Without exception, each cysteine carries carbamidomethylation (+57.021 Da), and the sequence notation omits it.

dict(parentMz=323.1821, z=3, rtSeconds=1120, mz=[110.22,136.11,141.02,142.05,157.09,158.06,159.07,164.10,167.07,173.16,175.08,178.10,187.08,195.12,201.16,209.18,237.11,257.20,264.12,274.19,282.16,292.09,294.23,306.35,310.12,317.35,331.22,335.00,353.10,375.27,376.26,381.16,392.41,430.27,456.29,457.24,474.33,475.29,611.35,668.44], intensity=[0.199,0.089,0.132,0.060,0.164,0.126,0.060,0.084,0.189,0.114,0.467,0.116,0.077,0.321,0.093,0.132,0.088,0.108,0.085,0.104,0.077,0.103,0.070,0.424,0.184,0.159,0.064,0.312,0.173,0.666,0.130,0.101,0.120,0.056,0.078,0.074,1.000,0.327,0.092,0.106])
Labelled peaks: 175.08 y1, 274.19 y2, 375.27 y3, 474.33 y4, 611.35 y5, 306.35 y5(2+), 668.44 y6, 335.00 y6(2+), 392.41 y7(2+), 257.20 y2-NH3, 456.29 y4-H2O, 167.07 b2-H2O, 282.16 b3-H2O, 157.09 y1-H2O or a2, 317.35 p-H2O(3+), 110.22 imm H, 376.26 y3+i, 475.29 y4+i
Rank 1: LADGHVTVR
Posterior probability: 0.99
Modifications: none | Formula: C41H70N14O13 | Calculated mass: 966.5247 Da | Share of listed intensity explained: 66% | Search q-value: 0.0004 | Residues whose order the peaks leave open: L1-A2

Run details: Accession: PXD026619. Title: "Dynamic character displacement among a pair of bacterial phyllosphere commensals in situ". Species listed for the study: Rhizobium sp. Leaf68 and Sphingomonas sp. Leaf257. The proteins underwent trypsin digestion. MS/MS on Orbitrap Fusion, fragmentation by HCD. Fragment m/z values are accurate only to about 0.5.